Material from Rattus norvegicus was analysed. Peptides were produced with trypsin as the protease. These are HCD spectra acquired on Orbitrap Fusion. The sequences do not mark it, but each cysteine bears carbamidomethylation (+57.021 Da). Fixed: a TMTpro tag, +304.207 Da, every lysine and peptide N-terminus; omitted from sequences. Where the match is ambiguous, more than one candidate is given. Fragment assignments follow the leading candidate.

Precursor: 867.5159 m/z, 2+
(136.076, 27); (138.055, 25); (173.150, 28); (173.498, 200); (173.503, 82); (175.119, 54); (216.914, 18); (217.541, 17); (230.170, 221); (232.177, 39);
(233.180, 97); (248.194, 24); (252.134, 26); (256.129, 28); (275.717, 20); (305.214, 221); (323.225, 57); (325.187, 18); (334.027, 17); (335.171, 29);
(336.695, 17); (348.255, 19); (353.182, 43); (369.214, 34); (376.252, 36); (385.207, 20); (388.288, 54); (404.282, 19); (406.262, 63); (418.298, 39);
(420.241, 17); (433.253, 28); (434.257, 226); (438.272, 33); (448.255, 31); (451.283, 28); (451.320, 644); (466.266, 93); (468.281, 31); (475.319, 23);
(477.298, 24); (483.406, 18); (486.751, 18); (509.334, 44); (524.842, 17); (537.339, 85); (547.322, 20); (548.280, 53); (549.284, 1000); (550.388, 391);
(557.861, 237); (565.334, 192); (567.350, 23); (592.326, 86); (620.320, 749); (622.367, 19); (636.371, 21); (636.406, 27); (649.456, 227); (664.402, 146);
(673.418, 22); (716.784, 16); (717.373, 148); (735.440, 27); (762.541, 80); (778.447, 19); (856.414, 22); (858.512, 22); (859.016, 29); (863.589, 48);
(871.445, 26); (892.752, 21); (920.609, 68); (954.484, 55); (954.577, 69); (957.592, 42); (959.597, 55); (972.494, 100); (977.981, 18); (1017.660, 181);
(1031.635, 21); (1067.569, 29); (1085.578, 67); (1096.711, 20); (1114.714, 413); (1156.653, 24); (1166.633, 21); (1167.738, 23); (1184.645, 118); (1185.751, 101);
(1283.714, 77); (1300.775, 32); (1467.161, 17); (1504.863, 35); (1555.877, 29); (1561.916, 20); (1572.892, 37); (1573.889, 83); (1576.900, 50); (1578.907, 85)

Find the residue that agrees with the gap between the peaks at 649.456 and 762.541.
The residue mass of leucine or isoleucine (L/I) is 113.084, which matches the gap of 113.085.

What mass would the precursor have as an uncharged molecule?
1733.017 Da, calculated as (m/z − 1.00728) × 2.

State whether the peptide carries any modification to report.
None to report.

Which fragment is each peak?
y(1) 451.32, y(2) 550.39, y(3) 649.46, y(4) 762.54, y(5) 863.59, y(6) 920.61, y(7) 1017.66, y(7)(2+) 509.33, y(8) 1114.71, y(8)(2+) 557.86, y(9) 1185.75, y(10) 1300.78, b(1) 434.26, b(2) 549.28, b(3) 620.32, b(4) 717.37, b(6) 871.45, b(7) 972.49, b(8) 1085.58, b(9) 1184.65, b(10) 1283.71, y(8)-H2O 1096.71, y(9)-H2O 1167.74, b(7)-H2O 954.48, b(8)-H2O 1067.57, b(9)-H2O 1166.63, a(1) 406.26, a(3) 592.33, a(9) 1156.65, prec-H2O(2+) 858.51, internal PPG 252.13, internal PGT 256.13, internal PPGT 353.18, internal PGTL 369.21, internal PPGTL 466.27, internal PGTLV 468.28, internal PPGTLV 565.33, internal PGTLVV 567.35, cleaved tag 305.21, prec-H2O(2+) iso1 859.02

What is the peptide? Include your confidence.
EDAPPGTLVVK
Confidence: 0.99